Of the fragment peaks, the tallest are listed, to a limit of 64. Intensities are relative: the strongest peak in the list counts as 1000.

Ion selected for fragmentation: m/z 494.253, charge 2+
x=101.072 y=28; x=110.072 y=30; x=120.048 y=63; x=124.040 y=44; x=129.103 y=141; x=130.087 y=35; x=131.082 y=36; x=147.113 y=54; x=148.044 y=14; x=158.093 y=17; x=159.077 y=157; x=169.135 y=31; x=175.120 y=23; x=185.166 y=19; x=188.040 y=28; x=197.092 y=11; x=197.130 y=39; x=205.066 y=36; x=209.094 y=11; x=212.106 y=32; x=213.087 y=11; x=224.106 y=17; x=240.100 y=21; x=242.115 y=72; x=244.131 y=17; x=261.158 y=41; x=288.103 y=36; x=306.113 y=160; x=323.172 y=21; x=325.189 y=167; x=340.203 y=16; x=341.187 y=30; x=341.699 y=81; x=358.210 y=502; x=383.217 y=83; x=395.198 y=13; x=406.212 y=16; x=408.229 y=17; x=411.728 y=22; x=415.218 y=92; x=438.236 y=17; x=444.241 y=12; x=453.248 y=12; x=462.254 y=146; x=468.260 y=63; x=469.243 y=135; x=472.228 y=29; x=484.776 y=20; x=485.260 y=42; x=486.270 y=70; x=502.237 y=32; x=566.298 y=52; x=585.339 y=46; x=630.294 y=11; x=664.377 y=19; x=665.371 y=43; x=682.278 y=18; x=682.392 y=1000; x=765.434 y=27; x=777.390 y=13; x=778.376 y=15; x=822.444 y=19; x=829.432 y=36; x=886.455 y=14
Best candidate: TGM(ox)PVQPNK [secure, 99%]
Mods: oxidation on M3; Molecular formula: C41H70N12O14S; Explained intensity: 87%; From protein: 2-isopropylmalate synthase (leuA, A0A1M6E579); Residues: 277-285; Residues the ladder does not order: none
Fragment ions: [(147.11, "y1"), (261.16, "y2"), (358.21, "y3"), (486.27, "y4"), (585.34, "y5"), (682.39, "y6"), (341.70, "y6^2"), (829.43, "y7"), (415.22, "y7^2"), (886.46, "y8"), (159.08, "b2"), (306.11, "b3"), (502.24, "b5"), (630.29, "b6"), (129.10, "y1-18"), (130.09, "y1-17"), (244.13, "y2-17"), (340.20, "y3-18"), (341.19, "y3-17"), (468.26, "y4-18"), (469.24, "y4-17"), (665.37, "y6-17"), (765.43, "y7-64"), (383.22, "y7-64^2"), (242.12, "b3-64"), (288.10, "b3-18"), (438.24, "b5-64"), (566.30, "b6-64"), (777.39, "b8-64"), (131.08, "a2"), (462.25, "prec-64^2"), (169.14, "internal PV-28"), (197.13, "internal PV"), (205.07, "internal GM(ox)"), (212.11, "internal PN"), (325.19, "internal PVQ"), (472.23, "internal M(ox)PVQ"), (101.07, "immonium Q")]

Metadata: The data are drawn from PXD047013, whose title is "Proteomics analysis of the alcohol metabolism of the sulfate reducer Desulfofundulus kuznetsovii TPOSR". Species of origin: Desulfofundulus sp. TPOSR. Conditions of this sample: strain: TPOSR (DSM 110707); genome: GCF_011393055.1; material: cells; treatment: methanol (20 mM) as electron donor; time: mid-exponential phase. Protein cleavage by trypsin. Tandem mass spectra were obtained on Orbitrap Exploris 480 by means of HCD fragmentation.